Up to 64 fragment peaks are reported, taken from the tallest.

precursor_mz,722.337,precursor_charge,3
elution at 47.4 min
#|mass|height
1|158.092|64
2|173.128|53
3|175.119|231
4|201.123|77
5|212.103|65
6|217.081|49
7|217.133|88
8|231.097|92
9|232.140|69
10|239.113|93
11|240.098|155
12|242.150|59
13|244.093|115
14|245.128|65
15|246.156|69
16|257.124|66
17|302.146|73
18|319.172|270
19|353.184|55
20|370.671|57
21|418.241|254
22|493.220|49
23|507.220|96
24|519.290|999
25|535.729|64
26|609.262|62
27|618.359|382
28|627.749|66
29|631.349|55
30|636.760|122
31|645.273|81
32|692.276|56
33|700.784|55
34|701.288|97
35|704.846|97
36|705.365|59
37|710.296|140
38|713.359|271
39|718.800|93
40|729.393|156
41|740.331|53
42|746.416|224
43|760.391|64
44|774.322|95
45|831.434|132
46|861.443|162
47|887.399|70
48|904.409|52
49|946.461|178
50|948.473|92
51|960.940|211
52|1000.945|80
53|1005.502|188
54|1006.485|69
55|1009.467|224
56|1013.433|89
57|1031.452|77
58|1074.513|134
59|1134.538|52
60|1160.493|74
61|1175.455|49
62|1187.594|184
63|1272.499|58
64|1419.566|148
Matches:
#1 FPNNREEGSEGSDQVTVSGR | 0.99
Modified residues: none | Formula: C87H137N29O36 | Calculated mass: 2163.9781 Da | Explained intensity: 67% | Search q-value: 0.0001 | Protein's organism: Caenorhabditis elegans | Residues whose order the peaks leave open: N3-E7, G8-S9
Annotation: 175.119 -> y1; 232.140 -> y2; 319.172 -> y3; 418.241 -> y4; 519.290 -> y5; 618.359 -> y6; 746.416 -> y7; 861.443 -> y8; 948.473 -> y9; 1005.502 -> y10; 1134.538 -> y11; 960.940 -> y18^2+; 1009.467 -> y19^2+; 245.128 -> b2; 887.399 -> b7; 1031.452 -> b9; 1160.493 -> b10; 609.262 -> b11^2+; 1419.566 -> b13; 710.296 -> b13^2+; 774.322 -> b14^2+; 158.092 -> y1-17; 302.146 -> y3-17; 729.393 -> y7-17; 1000.945 -> y19-17^2+; 1013.433 -> b9-18; 507.220 -> b9-18^2+; 701.288 -> b13-18^2+; 217.133 -> a2; 173.128 -> internal VT-28; 201.123 -> internal VT; 212.103 -> internal PN; 217.081 -> internal SE; 244.093 -> internal DQ; 740.331 -> internal PNNREE
Likely also present: QQLQDAENTAVAR, charge 2, m/z 722.37; its peaks: 246.156 -> y2; 257.124 -> b2; 631.349 -> y6; 760.391 -> y7; 831.434 -> y8; 946.461 -> y9; 1074.513 -> y10; 1187.594 -> y11

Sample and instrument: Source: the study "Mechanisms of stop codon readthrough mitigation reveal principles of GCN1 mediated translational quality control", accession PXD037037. Species in the dataset: Caenorhabditis elegans and Homo sapiens. Proteins were digested with trypsin. The fragmentation method was HCD, and the measurements were made on Q Exactive HF.